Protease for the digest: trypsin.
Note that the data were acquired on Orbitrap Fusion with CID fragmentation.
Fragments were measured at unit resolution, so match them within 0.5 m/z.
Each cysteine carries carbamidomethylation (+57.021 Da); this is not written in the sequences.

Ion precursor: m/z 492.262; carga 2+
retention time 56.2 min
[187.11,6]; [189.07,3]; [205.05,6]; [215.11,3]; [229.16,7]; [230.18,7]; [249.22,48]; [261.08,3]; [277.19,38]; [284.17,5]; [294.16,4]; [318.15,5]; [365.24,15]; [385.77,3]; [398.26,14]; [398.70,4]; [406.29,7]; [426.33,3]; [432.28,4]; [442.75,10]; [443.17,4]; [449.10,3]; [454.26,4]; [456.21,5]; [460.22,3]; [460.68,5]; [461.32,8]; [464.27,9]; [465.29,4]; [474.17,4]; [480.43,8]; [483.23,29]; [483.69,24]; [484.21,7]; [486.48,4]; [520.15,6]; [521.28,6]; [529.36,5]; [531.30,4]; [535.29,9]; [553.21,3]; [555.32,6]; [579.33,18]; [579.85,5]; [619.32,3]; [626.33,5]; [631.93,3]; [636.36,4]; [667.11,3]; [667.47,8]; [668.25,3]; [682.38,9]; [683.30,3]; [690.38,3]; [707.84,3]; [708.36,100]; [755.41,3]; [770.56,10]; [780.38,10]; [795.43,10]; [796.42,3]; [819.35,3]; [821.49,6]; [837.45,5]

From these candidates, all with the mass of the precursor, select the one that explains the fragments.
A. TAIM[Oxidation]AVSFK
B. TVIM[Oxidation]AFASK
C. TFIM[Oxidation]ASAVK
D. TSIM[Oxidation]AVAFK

Option D, TSIM[Oxidation]AVAFK. Series b and y, matched ions: 5 for A, 2 for B, 4 for C and 13 for D.

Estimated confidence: 0.99
Assignments:
277.19 y2-NH3
483.23 precursor-H2O²⁺
365.24 y3
398.26 y7²⁺
795.43 y7
682.38 y6
464.27 y4
535.29 y5
520.15 b5
284.17 b3-H2O
837.45 b8
294.16 y2
619.32 b6
449.10 b4
189.07 b2
819.35 b8-H2O
690.38 b7
683.30 y6+i
796.42 y7+i